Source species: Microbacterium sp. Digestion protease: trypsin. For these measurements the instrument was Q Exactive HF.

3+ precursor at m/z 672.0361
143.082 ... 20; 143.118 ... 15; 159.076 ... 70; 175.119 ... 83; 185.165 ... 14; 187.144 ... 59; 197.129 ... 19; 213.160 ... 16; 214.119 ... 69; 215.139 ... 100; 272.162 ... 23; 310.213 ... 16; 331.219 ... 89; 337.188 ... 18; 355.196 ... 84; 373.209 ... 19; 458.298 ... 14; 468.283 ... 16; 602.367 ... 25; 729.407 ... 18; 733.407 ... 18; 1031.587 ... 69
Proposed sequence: SAITLLTGQTSDVLPADRR
Chance of being right: 0.90
Alternatives: none close
Formula: C85H148N26O30 | Calculated mass: 2013.0855 Da | Precursor error: +0.5 ppm | Backbone bonds with an ion: 5 of 18 | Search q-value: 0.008
Marked peaks:
159.08  b2
175.12  y1
185.17  internal-VL-CO
187.14  internal-IT-CO
197.13  internal-IT-H2O
213.16  internal-VL
215.14  internal-IT
272.16  b3
310.21  internal-VLP
331.22  y2
355.20  b4-H2O
373.21  b4
468.28  b5-H2O